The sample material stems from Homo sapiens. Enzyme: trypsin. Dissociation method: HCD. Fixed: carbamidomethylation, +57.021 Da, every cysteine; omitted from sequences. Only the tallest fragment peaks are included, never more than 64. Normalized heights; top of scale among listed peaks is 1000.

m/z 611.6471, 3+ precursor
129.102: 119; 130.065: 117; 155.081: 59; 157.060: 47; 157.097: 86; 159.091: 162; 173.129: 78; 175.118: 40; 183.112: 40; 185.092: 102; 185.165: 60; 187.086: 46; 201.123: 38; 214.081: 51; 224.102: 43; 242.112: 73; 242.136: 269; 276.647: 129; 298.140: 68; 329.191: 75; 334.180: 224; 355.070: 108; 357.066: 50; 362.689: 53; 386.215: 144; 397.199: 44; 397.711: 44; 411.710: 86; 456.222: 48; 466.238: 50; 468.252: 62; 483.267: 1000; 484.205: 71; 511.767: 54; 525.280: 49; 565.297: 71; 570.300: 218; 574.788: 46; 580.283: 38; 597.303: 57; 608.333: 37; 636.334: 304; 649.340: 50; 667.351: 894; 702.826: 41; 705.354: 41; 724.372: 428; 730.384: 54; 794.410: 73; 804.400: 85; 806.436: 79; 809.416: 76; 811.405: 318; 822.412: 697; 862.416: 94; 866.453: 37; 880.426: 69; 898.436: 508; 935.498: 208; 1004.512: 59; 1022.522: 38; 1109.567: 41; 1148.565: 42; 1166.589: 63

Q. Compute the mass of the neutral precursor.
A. 1831.919 Da, from (m/z − 1.00728) × 3.

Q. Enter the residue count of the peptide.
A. Residue count: 18.

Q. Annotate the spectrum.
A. 175.12 [y1 +R], 329.19 [y3 +PG], 386.22 [y4 +G], 483.27 [y5 +P], 242.14 [y5^2+], 570.30 [y6 +S], 667.35 [y7 +P], 334.18 [y7^2+], 724.37 [y8 +G], 362.69 [y8^2+], 811.41 [y9 +S], 898.44 [y10 +S], 565.30 [b5], 636.33 [b6 +A], 822.41 [b7 +W], 411.71 [b7^2+], 935.50 [b8 +L], 468.25 [b8^2+], 1022.52 [b9 +S], 511.77 [b9^2+], 1109.57 [b10 +S], 1166.59 [b11 +G], 466.24 [y5-NH3], 276.65 [y6-H2O^2+], 649.34 [y7-H2O], 397.20 [y9-H2O^2+], 880.43 [y10-H2O], 804.40 [b7-H2O], 1004.51 [b9-H2O], 1148.57 [b11-H2O], 574.79 [b11-H2O^2+], 183.11 [a2], 155.08 [GP internal], 157.10 [PS-CO internal], 173.13 [LS-CO internal], 185.09 [PS internal], 201.12 [LS internal], 224.10 [SGP-H2O internal], 242.11 [SGP internal], 298.14 [PEA internal], 597.30 [PEAWL internal], 159.09 [W immonium]

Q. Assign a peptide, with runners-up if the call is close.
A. (pyro)-QVKPEAWLSSGPSPGPGR
Estimated confidence: 99%

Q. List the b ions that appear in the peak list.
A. b5, b6, b7, b8, b9, b10 and b11.